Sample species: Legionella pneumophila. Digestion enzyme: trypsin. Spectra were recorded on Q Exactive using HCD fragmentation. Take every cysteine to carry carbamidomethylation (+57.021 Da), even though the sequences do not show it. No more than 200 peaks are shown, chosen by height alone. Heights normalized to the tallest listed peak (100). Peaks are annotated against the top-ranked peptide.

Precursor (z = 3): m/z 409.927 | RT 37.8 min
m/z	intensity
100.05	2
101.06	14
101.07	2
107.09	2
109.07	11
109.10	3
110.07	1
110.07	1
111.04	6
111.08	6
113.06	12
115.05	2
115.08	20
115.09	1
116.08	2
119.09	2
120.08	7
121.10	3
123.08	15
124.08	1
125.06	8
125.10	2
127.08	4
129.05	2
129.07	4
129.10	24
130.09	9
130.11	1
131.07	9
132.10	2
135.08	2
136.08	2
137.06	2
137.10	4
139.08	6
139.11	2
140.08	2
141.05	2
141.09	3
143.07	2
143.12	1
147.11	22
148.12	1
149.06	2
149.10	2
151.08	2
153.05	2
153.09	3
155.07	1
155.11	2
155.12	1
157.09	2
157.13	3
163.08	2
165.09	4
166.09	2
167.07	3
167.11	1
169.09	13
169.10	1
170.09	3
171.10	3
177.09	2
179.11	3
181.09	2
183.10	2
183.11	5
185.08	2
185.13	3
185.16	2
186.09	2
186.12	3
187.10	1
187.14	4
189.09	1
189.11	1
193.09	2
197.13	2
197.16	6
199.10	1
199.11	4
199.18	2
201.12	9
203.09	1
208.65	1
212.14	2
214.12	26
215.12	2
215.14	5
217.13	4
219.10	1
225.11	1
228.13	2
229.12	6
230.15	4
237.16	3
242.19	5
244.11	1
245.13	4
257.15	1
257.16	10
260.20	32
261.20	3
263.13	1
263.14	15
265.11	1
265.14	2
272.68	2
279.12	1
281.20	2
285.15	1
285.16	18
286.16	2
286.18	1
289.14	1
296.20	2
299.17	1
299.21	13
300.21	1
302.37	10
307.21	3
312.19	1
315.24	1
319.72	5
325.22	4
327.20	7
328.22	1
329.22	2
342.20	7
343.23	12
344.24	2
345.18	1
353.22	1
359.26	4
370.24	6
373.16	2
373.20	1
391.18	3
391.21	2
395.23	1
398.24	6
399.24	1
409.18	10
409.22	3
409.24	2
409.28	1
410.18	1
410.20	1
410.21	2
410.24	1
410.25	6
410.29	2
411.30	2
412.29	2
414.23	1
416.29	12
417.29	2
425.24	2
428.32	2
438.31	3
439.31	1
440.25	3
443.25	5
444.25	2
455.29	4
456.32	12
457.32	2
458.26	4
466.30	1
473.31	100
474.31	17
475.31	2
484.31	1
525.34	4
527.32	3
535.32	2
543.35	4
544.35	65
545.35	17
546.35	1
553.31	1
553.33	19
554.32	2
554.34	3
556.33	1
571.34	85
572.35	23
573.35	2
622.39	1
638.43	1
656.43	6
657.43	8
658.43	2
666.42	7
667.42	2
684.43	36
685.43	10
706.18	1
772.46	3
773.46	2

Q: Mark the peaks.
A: [(147.11, "y1"), (260.20, "y2"), (359.26, "y3"), (416.29, "y4"), (208.65, "y4^2+"), (473.31, "y5"), (237.16, "y5^2+"), (544.35, "y6"), (272.68, "y6^2+"), (657.43, "y7"), (329.22, "y7^2+"), (772.46, "y8"), (230.15, "b2"), (343.23, "b3"), (456.32, "b4"), (571.34, "b5"), (286.18, "b5^2+"), (684.43, "b6"), (129.10, "y1-H2O"), (130.09, "y1-NH3"), (242.19, "y2-H2O"), (527.32, "y6-NH3"), (212.14, "b2-H2O"), (325.22, "b3-H2O"), (438.31, "b4-H2O"), (553.33, "b5-H2O"), (554.32, "b5-NH3"), (666.42, "b6-H2O"), (315.24, "a3"), (428.32, "a4"), (543.35, "a5"), (656.43, "a6"), (101.07, "int AG-CO"), (115.05, "int GG"), (129.07, "int AG"), (157.13, "int LA-CO"), (185.13, "int LA"), (186.09, "int AGG"), (187.14, "int TL-CO"), (197.13, "int TL-H2O"), (201.12, "int LD-CO"), (214.12, "int GGV"), (215.14, "int TL"), (229.12, "int LD"), (285.16, "int AGGV"), (299.17, "int LAGG"), (327.20, "int GGVI"), (328.22, "int TLL"), (342.20, "int LLD"), (443.25, "int TLLD"), (455.29, "int LLDL"), (130.11, "y1-H2O isotope"), (148.12, "y1 isotope"), (215.12, "int GGV isotope"), (261.20, "y2 isotope"), (286.16, "int AGGV isotope"), (344.24, "b3 isotope"), (417.29, "y4 isotope"), (439.31, "b4-H2O isotope"), (444.25, "int TLLD isotope"), (457.32, "b4 isotope"), (474.31, "y5 isotope"), (475.31, "y5 2nd isotope"), (545.35, "y6 isotope"), (546.35, "y6 2nd isotope"), (554.34, "b5-H2O isotope"), (572.35, "b5 isotope"), (573.35, "b5 2nd isotope"), (658.43, "y7 isotope"), (667.42, "b6-H2O isotope"), (685.43, "b6 isotope"), (773.46, "y8 isotope")]

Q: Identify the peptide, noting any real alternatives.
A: KTLLDLAGGVIK, near certain

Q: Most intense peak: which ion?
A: You are looking at y5 at m/z 473.31, which corresponds to the last 5 residues (GGVIK), charge 1+.

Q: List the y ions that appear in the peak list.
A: y1, y2, y3, y4, y5, y6, y7 and y8.

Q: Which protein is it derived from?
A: NADH-quinone oxidoreductase subunit F (nuoF, A0AAN5PGK9), residues 268 to 279; it is shared, with other genes numbering 1.